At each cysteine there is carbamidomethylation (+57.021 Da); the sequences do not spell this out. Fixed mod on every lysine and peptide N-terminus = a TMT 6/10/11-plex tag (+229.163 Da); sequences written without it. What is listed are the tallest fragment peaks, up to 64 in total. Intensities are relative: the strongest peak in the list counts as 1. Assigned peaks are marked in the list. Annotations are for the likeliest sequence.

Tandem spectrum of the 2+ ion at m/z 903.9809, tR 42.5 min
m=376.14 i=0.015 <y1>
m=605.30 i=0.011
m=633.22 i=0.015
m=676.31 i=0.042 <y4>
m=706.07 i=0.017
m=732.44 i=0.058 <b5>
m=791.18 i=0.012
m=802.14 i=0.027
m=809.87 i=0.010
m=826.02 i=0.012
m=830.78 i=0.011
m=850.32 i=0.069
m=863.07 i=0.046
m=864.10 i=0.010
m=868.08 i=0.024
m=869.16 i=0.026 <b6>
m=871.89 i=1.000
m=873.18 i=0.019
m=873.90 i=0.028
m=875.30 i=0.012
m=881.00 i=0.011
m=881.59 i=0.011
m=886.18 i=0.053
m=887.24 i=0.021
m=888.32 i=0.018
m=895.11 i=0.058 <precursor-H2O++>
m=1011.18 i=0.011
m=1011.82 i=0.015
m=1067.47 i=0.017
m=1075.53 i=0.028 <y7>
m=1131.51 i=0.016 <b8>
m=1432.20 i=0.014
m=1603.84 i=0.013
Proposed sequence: AANFVHM(ox)DTAQK (0.90)
Molecular formula: C73[13C]8H129N19[15N]2O23S; Monoisotopic mass: 1805.9500 Da; Error: -1.5 ppm; Explained intensity: 14%; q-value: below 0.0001; Source protein: Calcium/calmodulin-dependent protein kinase type IV (Camk4, P08414); Protein's organism: Mus musculus; Precursor neutral mass: 1805.947 Da

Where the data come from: The sample was prepared from Mus musculus. Conditions of this sample: strain: C57BL/6J background; material: hippocampus; time: postnatal day 20; extract: total proteome (phospho-enrichment flow-through), high-pH reversed-phase fraction; tmt mix: 5 control and 5 Ndr1/2 double knockout hippocampi; fraction: high-pH fraction 4. Digest: trypsin. Instrument: Orbitrap Eclipse; fragmentation: CID. Fragments were measured at unit resolution, so match them within 0.5 m/z.